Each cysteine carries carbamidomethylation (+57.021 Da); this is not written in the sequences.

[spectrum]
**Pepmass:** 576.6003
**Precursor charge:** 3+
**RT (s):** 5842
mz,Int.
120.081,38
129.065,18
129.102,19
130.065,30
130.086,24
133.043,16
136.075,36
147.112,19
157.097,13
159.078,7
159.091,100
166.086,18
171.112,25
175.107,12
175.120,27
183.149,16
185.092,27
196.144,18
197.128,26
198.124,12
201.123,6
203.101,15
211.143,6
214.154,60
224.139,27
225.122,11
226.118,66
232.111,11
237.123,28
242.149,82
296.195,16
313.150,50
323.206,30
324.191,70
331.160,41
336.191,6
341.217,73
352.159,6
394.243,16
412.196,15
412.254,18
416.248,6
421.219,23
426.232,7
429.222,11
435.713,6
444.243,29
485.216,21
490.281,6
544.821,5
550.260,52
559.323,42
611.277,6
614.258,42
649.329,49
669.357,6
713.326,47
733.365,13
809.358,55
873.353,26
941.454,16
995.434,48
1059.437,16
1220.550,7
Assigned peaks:
- 175.120: y1 +R
- 485.216: y3 +YM[+15.9949]
- 614.258: y4 +E
- 713.326: y5 +V
- 873.353: y6 +C
- 1059.437: y7 +W
- 203.101: b2 +TT
- 331.160: b3 +Q
- 444.243: b4 +I
- 669.357: b6 +PQ
- 421.219: y3-CH4SO
- 550.260: y4-CH4SO
- 649.329: y5-CH4SO
- 809.358: y6-CH4SO
- 995.434: y7-CH4SO
- 1220.550: y9-CH4SO
- 185.092: b2-H2O
- 313.150: b3-H2O
- 426.232: b4-H2O
- 175.107: a2
- 416.248: a4
- 412.196: int. PQW
- 133.043: imm(C(cam))
- 136.075: imm(Y)
- 159.091: imm(W)
Peptide: TTQIPQWCVEYM[+15.9949]R
Certainty: very high, 99%
Modified residues: oxidation on M12; Chemical formula: C75H114N20O23S2; Calculated mass: 1726.7807 Da; Error: -0.9 ppm; Explained intensity: 46%; Bond coverage: 9 of 12; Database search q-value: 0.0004; Source protein: ATP-dependent RNA helicase DHX15 (Dhx15, O35286); Position in protein: 167-179; Taxon: Mus musculus; Neutral mass: 1726.779 Da; Order not fixed by the main ion series: P5-Q6, Y11-M12

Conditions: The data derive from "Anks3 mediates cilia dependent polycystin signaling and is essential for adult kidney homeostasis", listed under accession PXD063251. The biological material was derived from Mus musculus. Experimental condition: strain: Pkd1 flox/flox; Pax8rtTA; TetOCre; material: primary kidney cell culture; extract: anti-Anks3 immunoprecipitate, 75 kDa gel band. The proteins were cleaved with trypsin. For these measurements the instrument was Q Exactive Plus.